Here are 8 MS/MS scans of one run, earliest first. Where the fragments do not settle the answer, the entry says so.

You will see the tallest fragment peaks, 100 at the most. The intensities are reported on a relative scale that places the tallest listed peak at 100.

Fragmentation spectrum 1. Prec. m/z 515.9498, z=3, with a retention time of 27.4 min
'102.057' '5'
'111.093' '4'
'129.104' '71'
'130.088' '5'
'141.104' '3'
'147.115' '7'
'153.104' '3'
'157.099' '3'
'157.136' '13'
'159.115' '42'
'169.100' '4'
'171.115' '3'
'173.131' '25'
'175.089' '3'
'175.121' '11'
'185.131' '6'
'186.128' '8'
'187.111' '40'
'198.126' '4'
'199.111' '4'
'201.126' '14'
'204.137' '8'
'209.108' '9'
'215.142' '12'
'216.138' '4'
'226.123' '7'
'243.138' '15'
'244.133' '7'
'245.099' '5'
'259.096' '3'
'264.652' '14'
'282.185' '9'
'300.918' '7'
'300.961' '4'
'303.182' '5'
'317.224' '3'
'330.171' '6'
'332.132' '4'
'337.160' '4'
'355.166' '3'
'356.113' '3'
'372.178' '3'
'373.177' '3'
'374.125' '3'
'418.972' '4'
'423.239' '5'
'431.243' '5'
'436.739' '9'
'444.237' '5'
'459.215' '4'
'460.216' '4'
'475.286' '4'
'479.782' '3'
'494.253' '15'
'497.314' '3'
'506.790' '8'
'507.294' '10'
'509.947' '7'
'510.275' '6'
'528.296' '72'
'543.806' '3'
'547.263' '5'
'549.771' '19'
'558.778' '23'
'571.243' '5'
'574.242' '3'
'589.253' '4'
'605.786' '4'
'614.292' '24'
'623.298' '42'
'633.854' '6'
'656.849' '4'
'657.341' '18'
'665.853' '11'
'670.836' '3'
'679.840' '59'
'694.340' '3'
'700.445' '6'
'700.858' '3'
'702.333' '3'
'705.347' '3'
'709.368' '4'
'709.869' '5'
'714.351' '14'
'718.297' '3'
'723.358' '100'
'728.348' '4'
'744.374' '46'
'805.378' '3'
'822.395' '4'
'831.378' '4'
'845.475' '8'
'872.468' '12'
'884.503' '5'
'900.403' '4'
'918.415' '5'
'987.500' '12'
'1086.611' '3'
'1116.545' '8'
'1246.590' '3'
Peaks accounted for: 129.104 (y1-H2O), 130.088 (y1-NH3), 147.115 (y1), 157.099 (b3^2), 159.115 (y3^2), 186.128 (y2-H2O), 187.111 (y2-NH3), 198.126 (b2-H2O), 199.111 (b2-NH3), 201.126 (y4-NH3^2), 204.137 (y2), 216.138 (b2), 317.224 (y3), 444.237 (y12^3), 497.314 (y5-H2O), 509.947 (precursor-H2O^3), 510.275 (precursor-NH3^3), 543.806 (y10^2), 547.263 (b5), 633.854 (y12-CH4SO^2), 656.849 (y12-H2O^2), 657.341 (y12-NH3^2), 665.853 (y12^2), 700.445 (y7), 700.858 (y13-NH3^2), 709.368 (y13^2), 709.869 (y13^2+i), 884.503 (y8-H2O), 1086.611 (y10)
Rank 1: KSPM[Oxidation]SPW[Oxidation]GKPTLGK
ID confidence: 0.70
Runners-up: other (prob. 0.30)

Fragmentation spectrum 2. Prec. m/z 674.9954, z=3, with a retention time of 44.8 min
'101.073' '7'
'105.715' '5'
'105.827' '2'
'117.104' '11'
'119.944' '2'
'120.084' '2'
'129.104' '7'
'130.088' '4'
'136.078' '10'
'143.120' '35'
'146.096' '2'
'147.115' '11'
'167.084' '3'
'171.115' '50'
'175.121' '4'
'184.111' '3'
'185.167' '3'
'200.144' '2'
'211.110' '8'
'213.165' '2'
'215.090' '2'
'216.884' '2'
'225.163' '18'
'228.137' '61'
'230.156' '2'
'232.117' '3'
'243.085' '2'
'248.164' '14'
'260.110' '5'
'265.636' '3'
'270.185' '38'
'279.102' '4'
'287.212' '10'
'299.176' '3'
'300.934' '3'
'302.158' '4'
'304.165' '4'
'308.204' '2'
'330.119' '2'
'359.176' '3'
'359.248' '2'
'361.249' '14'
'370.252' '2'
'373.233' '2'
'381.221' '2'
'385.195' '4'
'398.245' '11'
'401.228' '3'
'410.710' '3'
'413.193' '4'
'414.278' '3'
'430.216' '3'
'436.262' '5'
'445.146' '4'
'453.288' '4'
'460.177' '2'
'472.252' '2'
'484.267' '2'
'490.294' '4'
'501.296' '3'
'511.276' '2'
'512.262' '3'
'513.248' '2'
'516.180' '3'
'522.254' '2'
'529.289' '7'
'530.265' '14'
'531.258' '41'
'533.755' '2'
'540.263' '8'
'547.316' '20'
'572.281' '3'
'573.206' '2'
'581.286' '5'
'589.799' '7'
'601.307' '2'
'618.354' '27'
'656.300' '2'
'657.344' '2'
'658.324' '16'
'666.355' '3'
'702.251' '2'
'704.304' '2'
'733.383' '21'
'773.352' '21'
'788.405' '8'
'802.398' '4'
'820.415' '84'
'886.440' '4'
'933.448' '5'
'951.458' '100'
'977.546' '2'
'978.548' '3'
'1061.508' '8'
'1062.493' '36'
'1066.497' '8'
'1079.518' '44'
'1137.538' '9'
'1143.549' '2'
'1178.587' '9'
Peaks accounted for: none made
Rank 1: no peptide assigned

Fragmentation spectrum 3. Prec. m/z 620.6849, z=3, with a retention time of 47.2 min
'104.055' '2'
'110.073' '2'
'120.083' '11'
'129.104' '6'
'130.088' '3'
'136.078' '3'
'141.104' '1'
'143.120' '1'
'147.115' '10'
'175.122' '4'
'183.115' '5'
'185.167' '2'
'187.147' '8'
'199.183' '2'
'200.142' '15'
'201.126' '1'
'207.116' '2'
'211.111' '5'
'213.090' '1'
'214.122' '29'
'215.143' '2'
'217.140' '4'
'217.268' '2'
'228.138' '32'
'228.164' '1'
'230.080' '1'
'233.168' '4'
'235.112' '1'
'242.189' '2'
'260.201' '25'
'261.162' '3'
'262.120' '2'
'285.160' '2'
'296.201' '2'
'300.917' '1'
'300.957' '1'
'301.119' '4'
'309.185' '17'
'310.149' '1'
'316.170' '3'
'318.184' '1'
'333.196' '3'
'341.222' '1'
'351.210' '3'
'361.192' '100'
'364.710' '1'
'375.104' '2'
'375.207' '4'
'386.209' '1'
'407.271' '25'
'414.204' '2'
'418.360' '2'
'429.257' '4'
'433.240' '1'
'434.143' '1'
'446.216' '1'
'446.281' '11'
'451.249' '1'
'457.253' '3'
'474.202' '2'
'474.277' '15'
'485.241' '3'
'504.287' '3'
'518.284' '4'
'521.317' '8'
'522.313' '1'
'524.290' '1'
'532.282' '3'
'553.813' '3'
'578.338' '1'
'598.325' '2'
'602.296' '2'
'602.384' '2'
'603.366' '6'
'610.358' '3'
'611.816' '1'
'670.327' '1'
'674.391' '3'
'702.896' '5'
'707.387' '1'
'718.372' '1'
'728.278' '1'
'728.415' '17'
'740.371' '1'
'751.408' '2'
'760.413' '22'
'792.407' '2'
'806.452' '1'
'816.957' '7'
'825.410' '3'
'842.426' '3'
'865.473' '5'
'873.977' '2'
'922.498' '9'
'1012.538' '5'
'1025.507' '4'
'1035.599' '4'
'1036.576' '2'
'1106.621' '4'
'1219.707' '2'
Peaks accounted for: 110.073 (immonium H), 175.122 (y1), 200.142 (a2), 211.111 (b2-NH3), 228.138 (b2), 230.080 (internal-N[Deamidated]GG), 301.119 (internal-N[Deamidated]GGA), 341.222 (b3), 364.710 (y8^2), 433.240 (y9^2), 553.813 (y12^2), 610.358 (y13^2), 674.391 (y15^2), 702.896 (y16^2), 728.415 (y8), 751.408 (y17-H2O^2), 760.413 (y17^2), 816.957 (y18^2), 865.473 (y9), 873.977 (y19^2), 922.498 (y10), 1106.621 (y12), 1219.707 (y13)
Rank 1: ININ[Deamidated]GGAIALGHPIGASGAR
ID confidence: 0.99
Molecular formula: C80H134N26O25; Monoisotopic mass: 1859.0013 Da; Error: +16.9 ppm; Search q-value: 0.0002; Source protein: acetyl-CoA C-acetyltransferase (mevB, A0A1D2KQ86)

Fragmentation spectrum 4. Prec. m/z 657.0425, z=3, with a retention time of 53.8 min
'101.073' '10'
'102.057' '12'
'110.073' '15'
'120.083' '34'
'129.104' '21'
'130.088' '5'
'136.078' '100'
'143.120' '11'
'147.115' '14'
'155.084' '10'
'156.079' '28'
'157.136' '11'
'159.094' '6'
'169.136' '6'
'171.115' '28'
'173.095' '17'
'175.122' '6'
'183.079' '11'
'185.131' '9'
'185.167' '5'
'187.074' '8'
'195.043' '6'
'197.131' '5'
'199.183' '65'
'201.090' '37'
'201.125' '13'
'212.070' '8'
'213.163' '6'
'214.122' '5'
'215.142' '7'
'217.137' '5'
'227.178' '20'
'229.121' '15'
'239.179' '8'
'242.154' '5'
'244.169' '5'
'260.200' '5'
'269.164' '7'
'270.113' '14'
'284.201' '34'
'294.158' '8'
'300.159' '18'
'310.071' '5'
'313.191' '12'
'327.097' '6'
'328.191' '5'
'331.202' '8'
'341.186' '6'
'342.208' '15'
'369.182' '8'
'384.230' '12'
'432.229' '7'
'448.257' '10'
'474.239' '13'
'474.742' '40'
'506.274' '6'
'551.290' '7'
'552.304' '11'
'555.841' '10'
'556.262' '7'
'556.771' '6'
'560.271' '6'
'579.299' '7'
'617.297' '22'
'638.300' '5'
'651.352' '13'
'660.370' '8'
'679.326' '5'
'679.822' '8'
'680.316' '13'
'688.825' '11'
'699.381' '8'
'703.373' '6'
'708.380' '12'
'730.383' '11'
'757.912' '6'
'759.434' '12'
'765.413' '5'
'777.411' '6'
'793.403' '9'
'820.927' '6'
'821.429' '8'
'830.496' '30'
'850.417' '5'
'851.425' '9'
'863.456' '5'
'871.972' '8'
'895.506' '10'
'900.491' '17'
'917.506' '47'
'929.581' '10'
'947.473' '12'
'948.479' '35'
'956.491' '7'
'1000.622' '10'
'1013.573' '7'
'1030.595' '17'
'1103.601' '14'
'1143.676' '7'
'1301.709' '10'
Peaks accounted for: 175.122 (y1), 199.183 (a2), 227.178 (b2), 342.208 (b3), 552.304 (y9^2), 651.352 (y11^2), 699.381 (y12-H2O^2), 708.380 (y12^2), 757.912 (y13^2), 821.429 (y7), 863.456 (y15-NH3^2), 871.972 (y15^2), 1103.601 (y9), 1301.709 (y11)
Rank 1: LIDIVNPTPK[Carbamidomethyl]TVDSLMR
ID confidence: 0.70
Runners-up: other (prob. 0.30)

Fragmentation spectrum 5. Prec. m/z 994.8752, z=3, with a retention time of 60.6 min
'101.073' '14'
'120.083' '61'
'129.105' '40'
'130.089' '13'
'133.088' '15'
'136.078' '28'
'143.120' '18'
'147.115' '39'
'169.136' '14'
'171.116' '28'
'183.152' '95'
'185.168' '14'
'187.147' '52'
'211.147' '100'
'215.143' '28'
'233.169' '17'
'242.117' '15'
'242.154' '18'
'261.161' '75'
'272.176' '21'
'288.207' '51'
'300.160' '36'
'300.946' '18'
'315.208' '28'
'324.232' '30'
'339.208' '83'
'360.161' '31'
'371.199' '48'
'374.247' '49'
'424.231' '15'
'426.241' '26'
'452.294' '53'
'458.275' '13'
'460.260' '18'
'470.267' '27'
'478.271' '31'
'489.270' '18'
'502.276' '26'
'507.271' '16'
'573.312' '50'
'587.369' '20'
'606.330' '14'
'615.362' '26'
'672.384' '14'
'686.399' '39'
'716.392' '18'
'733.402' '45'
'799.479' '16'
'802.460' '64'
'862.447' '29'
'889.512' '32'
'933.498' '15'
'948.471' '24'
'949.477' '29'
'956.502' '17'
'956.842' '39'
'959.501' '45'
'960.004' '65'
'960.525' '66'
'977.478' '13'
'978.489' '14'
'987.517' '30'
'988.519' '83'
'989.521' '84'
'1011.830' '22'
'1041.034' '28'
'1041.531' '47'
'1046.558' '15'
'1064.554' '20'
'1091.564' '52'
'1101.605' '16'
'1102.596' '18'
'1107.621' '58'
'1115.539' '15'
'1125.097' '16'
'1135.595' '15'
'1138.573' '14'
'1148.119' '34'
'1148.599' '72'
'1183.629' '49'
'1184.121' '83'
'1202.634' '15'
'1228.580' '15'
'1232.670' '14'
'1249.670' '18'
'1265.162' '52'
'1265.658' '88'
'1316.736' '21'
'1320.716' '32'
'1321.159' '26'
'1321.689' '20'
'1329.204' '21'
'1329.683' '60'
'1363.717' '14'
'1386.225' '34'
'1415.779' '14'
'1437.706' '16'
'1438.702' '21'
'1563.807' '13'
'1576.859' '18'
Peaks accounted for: 101.073 (immonium Q), 120.083 (immonium F), 129.105 (y1-H2O), 130.089 (y1-NH3), 136.078 (immonium Y), 147.115 (y1), 183.152 (a2), 211.147 (b2), 261.161 (y2), 324.232 (b3), 339.208 (internal-PIQ), 360.161 (internal-PFD), 374.247 (y3), 452.294 (b4), 489.270 (y4), 502.276 (internal-PIQY), 573.312 (internal-PIQYA), 587.369 (a5), 615.362 (b5), 686.399 (b6), 733.402 (y6), 799.479 (b7), 862.447 (y7), 956.502 (y24^3), 956.842 (y24^3+i), 959.501 (y16^2), 960.004 (y16^2+i), 977.478 (y8), 978.489 (y8+i), 988.519 (precursor-NH3^3), 1041.034 (y17^2), 1041.531 (y17^2+i), 1046.558 (b9-NH3), 1091.564 (y18^2), 1148.119 (y19^2), 1183.629 (y20^2), 1184.121 (y20^2+i), 1265.162 (y21^2), 1265.658 (y21^2+i), 1329.204 (y22^2), 1437.706 (y12), 1438.702 (y12+i)
Rank 1: LPIQYALTYPNRLPISYDEPFDLNK at M+2
ID confidence: 0.85
Runners-up: LPIQYALTYPN[Deamidated]RLPISYDEPFDLNK at M+1 (prob. 0.15)
The 1 Da shift has two readings: isotope or deamidation.
Molecular formula: C140H210N32O40; Monoisotopic mass: 2979.5382 Da; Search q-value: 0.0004; Source protein: 1-deoxy-D-xylulose 5-phosphate reductoisomerase (dxr, A0A2X0S552)

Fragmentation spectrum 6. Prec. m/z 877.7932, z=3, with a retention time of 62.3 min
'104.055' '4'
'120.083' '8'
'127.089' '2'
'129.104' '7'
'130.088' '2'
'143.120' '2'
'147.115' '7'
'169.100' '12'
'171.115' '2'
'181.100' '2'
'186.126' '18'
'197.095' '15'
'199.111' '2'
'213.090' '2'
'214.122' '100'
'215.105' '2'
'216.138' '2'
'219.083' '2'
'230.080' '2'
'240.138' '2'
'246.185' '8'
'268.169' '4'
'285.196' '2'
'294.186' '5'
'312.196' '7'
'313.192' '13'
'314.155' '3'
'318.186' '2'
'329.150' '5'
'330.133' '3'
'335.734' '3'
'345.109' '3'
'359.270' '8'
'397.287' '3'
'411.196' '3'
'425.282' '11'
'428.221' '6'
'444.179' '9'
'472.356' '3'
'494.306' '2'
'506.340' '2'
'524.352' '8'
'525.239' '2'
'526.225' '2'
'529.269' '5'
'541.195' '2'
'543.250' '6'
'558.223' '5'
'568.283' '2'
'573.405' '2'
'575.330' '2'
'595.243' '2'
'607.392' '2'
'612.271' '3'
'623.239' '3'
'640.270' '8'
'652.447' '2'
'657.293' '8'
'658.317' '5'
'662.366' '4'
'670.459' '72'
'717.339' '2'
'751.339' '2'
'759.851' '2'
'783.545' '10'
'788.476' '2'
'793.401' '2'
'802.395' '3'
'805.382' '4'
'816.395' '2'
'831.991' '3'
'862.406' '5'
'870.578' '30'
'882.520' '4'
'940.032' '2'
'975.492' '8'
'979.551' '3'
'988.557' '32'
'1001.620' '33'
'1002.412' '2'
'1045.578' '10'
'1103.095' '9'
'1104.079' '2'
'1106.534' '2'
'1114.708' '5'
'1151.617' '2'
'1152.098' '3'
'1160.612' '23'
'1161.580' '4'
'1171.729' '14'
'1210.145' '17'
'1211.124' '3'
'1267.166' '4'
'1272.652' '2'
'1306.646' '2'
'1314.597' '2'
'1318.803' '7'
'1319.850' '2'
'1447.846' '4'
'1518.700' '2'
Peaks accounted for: none made
Rank 1: unassigned

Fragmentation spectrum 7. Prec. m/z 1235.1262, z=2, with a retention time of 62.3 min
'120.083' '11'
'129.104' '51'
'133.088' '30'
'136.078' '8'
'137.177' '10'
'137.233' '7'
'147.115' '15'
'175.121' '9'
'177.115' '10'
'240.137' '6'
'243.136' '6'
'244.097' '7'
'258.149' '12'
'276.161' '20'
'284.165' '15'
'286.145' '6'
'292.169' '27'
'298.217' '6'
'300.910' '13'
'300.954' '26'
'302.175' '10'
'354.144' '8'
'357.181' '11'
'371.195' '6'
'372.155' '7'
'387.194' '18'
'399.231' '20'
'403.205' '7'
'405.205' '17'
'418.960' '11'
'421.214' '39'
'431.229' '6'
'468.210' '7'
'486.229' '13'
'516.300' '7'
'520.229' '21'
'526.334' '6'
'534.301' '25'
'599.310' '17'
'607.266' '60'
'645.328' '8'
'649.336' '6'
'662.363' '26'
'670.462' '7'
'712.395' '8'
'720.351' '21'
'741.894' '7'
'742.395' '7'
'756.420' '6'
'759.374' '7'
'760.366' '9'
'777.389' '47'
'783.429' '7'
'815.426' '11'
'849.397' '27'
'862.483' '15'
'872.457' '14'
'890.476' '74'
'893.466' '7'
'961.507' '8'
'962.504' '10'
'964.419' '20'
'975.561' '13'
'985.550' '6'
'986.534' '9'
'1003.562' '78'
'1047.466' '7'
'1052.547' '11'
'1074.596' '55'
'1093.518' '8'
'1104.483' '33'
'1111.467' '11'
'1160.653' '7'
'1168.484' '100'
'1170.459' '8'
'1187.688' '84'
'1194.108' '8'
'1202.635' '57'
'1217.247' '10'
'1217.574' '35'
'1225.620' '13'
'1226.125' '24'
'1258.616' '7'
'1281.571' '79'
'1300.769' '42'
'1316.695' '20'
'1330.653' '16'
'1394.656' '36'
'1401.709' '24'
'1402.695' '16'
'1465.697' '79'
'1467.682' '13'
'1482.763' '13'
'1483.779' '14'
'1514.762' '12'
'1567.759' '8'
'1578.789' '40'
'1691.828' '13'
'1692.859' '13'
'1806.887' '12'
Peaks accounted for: 129.104 (y1-H2O), 136.078 (immonium Y), 147.115 (y1), 243.136 (internal-EL), 244.097 (internal-QD), 258.149 (y2-H2O), 276.161 (y2), 292.169 (b2), 298.217 (internal-IIA), 357.181 (internal-LQD), 387.194 (y3-H2O), 403.205 (b3-H2O), 405.205 (y3), 421.214 (b3), 486.229 (internal-ELQD), 520.229 (y4), 534.301 (b4), 607.266 (y5), 645.328 (b5-NH3), 662.363 (b5), 720.351 (y6), 759.374 (b6-H2O), 760.366 (b6-NH3), 777.389 (b6), 849.397 (y7), 862.483 (a7), 872.457 (b7-H2O), 890.476 (b7), 964.419 (y8), 975.561 (a8), 985.550 (b8-H2O), 986.534 (b8-NH3), 1003.562 (b8), 1047.466 (y9-CH4SO), 1074.596 (b9), 1104.483 (y10-CH4SO), 1111.467 (y9), 1168.484 (y10), 1187.688 (b10), 1202.635 (precursor-CH4SO^2), 1217.574 (y11-CH4SO), 1225.620 (precursor-H2O^2), 1226.125 (precursor-NH3^2), 1281.571 (y11), 1300.769 (b11), 1330.653 (y12-CH4SO), 1394.656 (y12), 1465.697 (y13), 1578.789 (y14), 1806.887 (y16)
Rank 1: YKELQDIIAILGM[Oxidation]DEISDEEK at M+1
ID confidence: 0.99
Molecular formula: C107H174N24O40S; Monoisotopic mass: 2467.2040 Da; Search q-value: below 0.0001; Source protein: ATP synthase subunit beta (atpD, A0A2X0QPK8)

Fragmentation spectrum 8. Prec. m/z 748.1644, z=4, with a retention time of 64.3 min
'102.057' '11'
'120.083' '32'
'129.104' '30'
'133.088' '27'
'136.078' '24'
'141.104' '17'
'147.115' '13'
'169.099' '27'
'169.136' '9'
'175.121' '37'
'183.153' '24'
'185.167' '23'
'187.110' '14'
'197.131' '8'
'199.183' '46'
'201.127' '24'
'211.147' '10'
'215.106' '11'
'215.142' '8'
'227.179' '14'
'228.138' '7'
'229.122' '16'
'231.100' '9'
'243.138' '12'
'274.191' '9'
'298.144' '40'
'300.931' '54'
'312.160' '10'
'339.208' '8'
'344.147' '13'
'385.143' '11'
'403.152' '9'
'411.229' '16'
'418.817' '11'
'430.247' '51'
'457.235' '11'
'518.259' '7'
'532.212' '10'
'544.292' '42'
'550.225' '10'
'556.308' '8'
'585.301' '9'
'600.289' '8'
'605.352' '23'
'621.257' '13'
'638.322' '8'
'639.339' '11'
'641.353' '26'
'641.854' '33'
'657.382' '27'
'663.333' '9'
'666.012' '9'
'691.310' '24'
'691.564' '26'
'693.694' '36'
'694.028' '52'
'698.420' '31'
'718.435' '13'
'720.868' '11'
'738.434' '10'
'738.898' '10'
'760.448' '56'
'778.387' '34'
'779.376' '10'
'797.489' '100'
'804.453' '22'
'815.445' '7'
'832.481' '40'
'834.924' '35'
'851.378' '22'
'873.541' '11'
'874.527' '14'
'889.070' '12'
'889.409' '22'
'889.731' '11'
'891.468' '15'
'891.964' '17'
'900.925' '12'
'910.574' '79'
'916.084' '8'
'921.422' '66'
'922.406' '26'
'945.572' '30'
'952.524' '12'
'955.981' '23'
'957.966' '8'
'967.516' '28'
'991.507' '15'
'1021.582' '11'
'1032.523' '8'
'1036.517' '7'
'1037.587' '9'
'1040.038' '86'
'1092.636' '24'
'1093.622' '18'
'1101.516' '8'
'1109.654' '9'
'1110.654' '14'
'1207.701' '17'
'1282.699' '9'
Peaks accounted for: 102.057 (immonium E), 120.083 (immonium F), 136.078 (immonium Y), 175.121 (y1), 298.144 (internal-PAE), 411.229 (internal-IPAE), 430.247 (y4), 457.235 (internal-VIDE), 544.292 (y5), 657.382 (y6), 693.694 (y18^3), 694.028 (y18^3+i), 698.420 (b6), 720.868 (y12^2), 778.387 (y13^2), 797.489 (b7), 804.453 (y7), 832.481 (b15^2), 834.924 (y14^2), 891.468 (y15^2), 891.964 (y15^2+i), 910.574 (b8), 955.981 (y16^2), 967.516 (y8), 991.507 (y17^2), 1040.038 (y18^2), 1207.701 (b11)
Rank 1: KLVIDEVIPAELLDDETKYFINPTGR at M+1
ID confidence: 0.99
Molecular formula: C136H218N32O43; Monoisotopic mass: 2987.5856 Da; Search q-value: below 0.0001; Source protein: S-adenosylmethionine synthase (metK, A0A1D2LKG8)

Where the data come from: Sample details: material: bacterial cells; medium: meat simulation medium; time: exponential growth phase. The sample was digested using trypsin. Fragmentation was carried out by HCD, with Q Exactive HF-X as the instrument.